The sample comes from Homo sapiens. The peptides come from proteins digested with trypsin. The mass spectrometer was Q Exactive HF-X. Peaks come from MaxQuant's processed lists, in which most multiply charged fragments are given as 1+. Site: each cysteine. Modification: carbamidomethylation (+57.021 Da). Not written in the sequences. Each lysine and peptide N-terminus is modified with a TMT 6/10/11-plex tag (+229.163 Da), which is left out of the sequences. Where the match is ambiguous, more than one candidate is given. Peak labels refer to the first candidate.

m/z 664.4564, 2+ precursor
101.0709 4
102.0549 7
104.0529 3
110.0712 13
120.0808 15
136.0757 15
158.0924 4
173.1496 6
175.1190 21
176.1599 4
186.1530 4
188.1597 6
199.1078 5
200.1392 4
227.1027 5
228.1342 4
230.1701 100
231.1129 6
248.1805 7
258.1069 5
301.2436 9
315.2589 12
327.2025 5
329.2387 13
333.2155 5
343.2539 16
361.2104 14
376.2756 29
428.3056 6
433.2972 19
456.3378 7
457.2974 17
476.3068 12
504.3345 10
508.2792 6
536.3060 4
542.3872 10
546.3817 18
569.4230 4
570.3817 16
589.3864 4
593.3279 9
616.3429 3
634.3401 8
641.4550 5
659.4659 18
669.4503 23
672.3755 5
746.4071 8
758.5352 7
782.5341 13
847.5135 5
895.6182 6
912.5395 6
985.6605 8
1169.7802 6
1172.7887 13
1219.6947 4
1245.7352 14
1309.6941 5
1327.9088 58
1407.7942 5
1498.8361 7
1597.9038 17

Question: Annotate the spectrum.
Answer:
376.28,y1 +K
433.30,y2 +G
546.38,y3 +L
659.47,y4 +I
758.54,y5 +V
985.66,y7 +NL
343.25,b1 +I
457.30,b2 +N
570.38,b3 +L
669.45,b4 +V
782.53,b5 +I
895.62,b6 +L
641.46,y4-H2O
315.26,a1
542.39,a3
1327.91,p
327.20,internal NLV
230.17,intact tag

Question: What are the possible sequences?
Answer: INLVILGK
Reliability: 0.99
Other possibilities: n/a

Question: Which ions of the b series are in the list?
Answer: b1, b2, b3, b4, b5 and b6.

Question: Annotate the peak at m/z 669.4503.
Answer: Ion b4 is the peak at m/z 669.4503: the first 4 residues (INLV), charge 1+.

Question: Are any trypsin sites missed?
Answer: None were missed.

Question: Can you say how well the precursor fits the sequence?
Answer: Theory gives m/z 664.4575; the error is then -1.7 ppm.